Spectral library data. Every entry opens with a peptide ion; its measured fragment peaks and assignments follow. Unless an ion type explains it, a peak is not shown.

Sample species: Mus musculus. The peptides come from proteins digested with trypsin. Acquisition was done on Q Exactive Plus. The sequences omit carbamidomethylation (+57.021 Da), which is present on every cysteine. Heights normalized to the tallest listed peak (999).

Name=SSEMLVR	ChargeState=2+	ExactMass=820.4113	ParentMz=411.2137
M/Z;relative abundance;Ion
60.045;517;a1
72.081;467;Imm-V
84.045;195;Imm-E-H2O
86.097;999;Imm-L/I
102.055;451;Imm-E
104.053;93;Imm-M
112.087;49;Imm-R-NH3
147.076;450;a2
157.060;152;b2-H2O
158.092;64;y1-NH3
175.071;237;b2
175.119;477;y1
189.087;81;int. SE-CO
199.071;49;int. SE-H2O
217.082;93;int. SE
245.130;48;int. ML
257.159;66;y2-NH3
274.186;154;y2
286.102;115;b3-H2O
387.271;272;y3
518.310;485;y4
629.342;64;y5-H2O
647.352;410;y5
734.383;67;y6
Confidence: very strong

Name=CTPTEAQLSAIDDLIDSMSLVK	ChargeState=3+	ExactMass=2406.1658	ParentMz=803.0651
M/Z;relative abundance;Ion
234.089;325;a2
246.181;125;y2
262.085;350;b2
272.159;118;int. LSA
344.146;503;int. IDD
399.187;133;int. PTEA
446.295;156;y4
457.228;144;int. IDDL
527.244;364;int. PTEAQ
571.220;108;b5-H2O
589.228;308;b5
640.331;124;int. PTEAQL
660.269;99;b6
664.367;420;y6
770.312;92;b7-H2O
779.393;999;y7
788.323;343;b7
892.478;810;y8
901.409;129;b8
1005.561;150;y9
1041.453;125;b10-H2O
1059.480;112;b10
1120.589;296;y10
1235.616;663;y11
1348.711;170;y12
1506.779;101;y14
Confidence: very strong

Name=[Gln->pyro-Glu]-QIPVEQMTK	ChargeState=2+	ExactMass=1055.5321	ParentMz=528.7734
M/Z;relative abundance;Ion
74.061;71;Imm-T
84.045;173;a1
84.081;265;Imm-K-NH3
86.097;999;Imm-L/I
101.071;119;Imm-Q
102.055;68;Imm-E
104.053;37;Imm-M
129.102;270;y1-H2O
130.086;108;y1-NH3
147.112;193;y1
197.128;345;a2
230.150;21;y2-H2O
248.160;86;y2
258.108;37;int. EQ
322.176;45;b3
326.171;65;int. PVE
357.175;21;int. VEQ
379.202;75;y3
416.715;449;y7²⁺
454.226;67;int. PVEQ
490.231;48;y4-NH3
507.256;63;y4
585.268;39;int. PVEQM
618.289;76;y5-H2O
636.301;348;y5
717.358;42;y6-H2O
735.369;250;y6
832.425;88;y7
Confidence: very strong

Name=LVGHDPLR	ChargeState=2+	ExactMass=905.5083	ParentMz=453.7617
M/Z;relative abundance;Ion
70.066;219;Imm-P
72.081;242;Imm-V
86.097;999;Imm-L/I
110.071;286;Imm-H
158.092;30;y1-NH3
167.092;35;int. GH-CO
175.119;279;y1
185.164;367;a2
195.087;93;int. GH
213.159;67;b2
253.094;33;int. HD
310.114;69;int. GHD
319.174;140;y5²⁺
347.684;271;y6²⁺
385.255;451;y3
397.219;130;y7²⁺
500.282;136;y4
522.265;37;b5
637.336;29;y5
694.361;309;y6
793.432;42;y7
Confidence: very strong

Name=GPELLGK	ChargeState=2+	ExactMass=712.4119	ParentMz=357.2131
M/Z;relative abundance;Ion
70.066;999;Imm-P
84.045;80;Imm-E-H2O
84.081;379;Imm-K-NH3
86.097;683;Imm-L/I
102.055;54;Imm-E
127.086;722;a2
129.102;370;y1-H2O
130.086;176;y1-NH3
147.112;309;y1
155.081;340;b2
186.124;95;y2-H2O
187.107;25;y2-NH3
199.107;51;int. PE-CO
204.134;481;y2
215.138;26;int. EL-CO
227.102;75;int. PE
243.134;93;int. EL
284.126;114;b3
317.218;223;y3
319.696;57;y6-H2O²⁺
328.702;336;y6²⁺
340.186;53;int. PEL
430.300;120;y4
541.333;145;y5-H2O
559.343;219;y5
Confidence: very strong